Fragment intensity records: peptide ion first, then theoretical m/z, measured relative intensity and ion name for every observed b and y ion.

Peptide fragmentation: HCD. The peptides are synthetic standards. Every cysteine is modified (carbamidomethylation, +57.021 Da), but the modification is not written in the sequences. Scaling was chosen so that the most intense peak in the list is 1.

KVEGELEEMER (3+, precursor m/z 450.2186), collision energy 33
175.119 1.000 = y1
218.105 0.030 = y3(2+)
228.171 0.047 = b2
304.162 0.268 = y2
357.213 0.087 = b3
414.235 0.068 = b4
435.202 0.458 = y3
543.277 0.460 = b5
561.243 0.065 = y9(2+)
564.245 0.654 = y4
656.361 0.250 = b6
693.287 0.329 = y5
785.404 0.063 = b7
806.371 0.026 = y6

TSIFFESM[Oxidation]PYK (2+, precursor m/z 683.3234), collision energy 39
147.113 0.138 = y1
189.087 0.307 = b2
302.171 0.055 = b3
310.176 0.203 = y2
407.229 1.000 = y3
449.239 0.010 = b4
554.264 0.053 = y4
641.296 0.108 = y5
770.339 0.085 = y6
917.407 0.085 = y7
1064.476 0.044 = y8

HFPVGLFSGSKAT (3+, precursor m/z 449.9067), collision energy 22
120.066 0.043 = y1
275.645 0.115 = y6(2+)
285.135 0.167 = b2
319.198 0.015 = y3
326.184 0.074 = b6(2+)
349.179 0.274 = y7(2+)
399.719 0.036 = b7(2+)
406.230 0.063 = y4
443.235 0.052 = b8(2+)
463.251 0.324 = y5
481.256 0.021 = b4
538.277 0.567 = b5
550.283 0.729 = y6
614.827 0.011 = b12(2+)
651.361 1.000 = b6
697.352 0.264 = y7
798.430 0.140 = b7

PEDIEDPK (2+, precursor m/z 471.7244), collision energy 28
147.113 0.130 = y1
227.103 0.110 = b2
244.166 1.000 = y2
342.130 0.145 = b3
359.193 0.015 = y3
455.214 0.076 = b4
488.235 0.020 = y4
584.256 0.049 = b5
601.319 0.024 = y5
699.283 0.438 = b6
716.346 0.123 = y6
845.389 0.110 = y7

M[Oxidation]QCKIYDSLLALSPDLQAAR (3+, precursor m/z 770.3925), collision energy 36
175.119 0.272 = y1
246.156 0.033 = y2
276.101 0.098 = b2
317.193 0.062 = y3
385.711 0.086 = y7(2+)
429.227 0.057 = y8(2+)
436.132 0.075 = b3
445.252 0.067 = y4
478.204 0.035 = b7(2+)
521.720 0.110 = b8(2+)
558.336 0.514 = y5
578.262 0.075 = b9(2+)
673.363 0.141 = y6
677.311 0.073 = b5
770.416 1.000 = y7
840.374 0.053 = b6
857.448 0.612 = y8
955.401 0.056 = b7
970.532 0.315 = y9
1041.569 0.270 = y10
1154.653 0.061 = y11

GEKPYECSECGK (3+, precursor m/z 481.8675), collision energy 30
147.113 0.419 = y1
187.071 0.453 = b2
204.134 0.234 = y2
352.666 0.166 = b6(2+)
364.165 0.458 = y3
370.639 0.188 = y6(2+)
493.208 0.241 = y4
565.218 0.121 = y9(2+)
575.282 0.413 = b5
580.240 1.000 = y5
629.266 0.559 = y10(2+)
704.325 0.363 = b6
740.270 0.619 = y6

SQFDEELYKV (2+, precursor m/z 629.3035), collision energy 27
118.086 0.014 = y1
216.098 0.697 = b2
246.181 0.214 = y2
363.166 0.052 = b3
409.245 0.112 = y3
478.193 0.021 = b4
521.758 0.013 = y8(2+)
522.329 0.054 = y4
570.764 0.006 = b9(2+)
585.787 0.019 = y9(2+)
607.236 0.014 = b5
651.371 0.053 = y5
736.278 0.032 = b6
780.414 0.093 = y6
849.362 0.045 = b7
895.441 0.263 = y7
1012.426 0.048 = b8
1042.509 1.000 = y8
1140.521 0.003 = b9

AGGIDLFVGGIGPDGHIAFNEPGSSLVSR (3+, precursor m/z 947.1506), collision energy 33
129.066 0.042 = b2
175.119 0.150 = y1
186.087 0.176 = b3
262.151 0.153 = y2
299.171 0.156 = b4
361.219 0.071 = y3
401.725 0.038 = y8(2+)
414.198 0.637 = b5
527.282 0.213 = b6
561.336 0.047 = y5
674.351 0.197 = b7
705.389 0.072 = y7
757.392 0.065 = y14(2+)
773.419 0.079 = b8
785.902 0.090 = y15(2+)
802.442 1.000 = y8
843.416 0.017 = y16(2+)
887.462 0.045 = b10
891.942 0.194 = y17(2+)
920.453 0.620 = y18(2+)
931.484 0.200 = y9
976.995 0.107 = y19(2+)
1000.546 0.021 = b11
1005.506 0.185 = y20(2+)
1034.016 0.711 = y21(2+)
1045.527 0.313 = y10
1083.551 0.419 = y22(2+)
1157.085 0.297 = y23(2+)
1192.596 0.376 = y11
1213.627 0.059 = y24(2+)
1263.633 0.711 = y12
1271.140 0.091 = y25(2+)
1376.717 0.291 = y13
1513.776 0.056 = y14
1570.797 0.075 = y15
1782.877 0.034 = y17
1839.898 0.040 = y18